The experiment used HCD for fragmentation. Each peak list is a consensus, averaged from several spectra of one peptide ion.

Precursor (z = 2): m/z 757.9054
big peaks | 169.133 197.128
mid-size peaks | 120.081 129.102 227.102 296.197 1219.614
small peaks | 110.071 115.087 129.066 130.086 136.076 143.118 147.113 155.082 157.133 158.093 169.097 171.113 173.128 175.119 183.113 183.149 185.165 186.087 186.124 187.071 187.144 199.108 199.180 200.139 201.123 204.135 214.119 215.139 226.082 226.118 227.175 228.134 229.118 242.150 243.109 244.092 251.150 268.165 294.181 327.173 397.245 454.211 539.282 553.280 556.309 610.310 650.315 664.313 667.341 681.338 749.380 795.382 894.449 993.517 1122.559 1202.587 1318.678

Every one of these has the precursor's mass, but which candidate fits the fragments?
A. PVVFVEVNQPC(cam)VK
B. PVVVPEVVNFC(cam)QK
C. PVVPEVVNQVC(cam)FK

(C)
Matched b and y ions: 6 for A, 8 for B and 14 for C.

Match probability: 99%
Marked peaks:
197.128 b2
169.133 a2
1219.614 y10
227.102 PE internal
296.197 b3
129.102 y1-H2O
120.081 F immonium
199.108 PE-CO internal
454.211 y3
795.382 y6
147.113 y1
894.449 y7
610.310 y10++
993.517 y8
243.109 NQ internal
229.118 EV internal
553.280 y4
130.086 y1-NH3
667.341 PEVVNQ internal
294.181 y2
201.123 EV-CO internal
1122.559 y9
1318.678 y11
186.124 VN-CO internal
681.338 y5
539.282 PEVVN internal
1202.587 y10-NH3
214.119 VN internal
228.134 QV internal
200.139 QV-CO internal
664.313 y5-NH3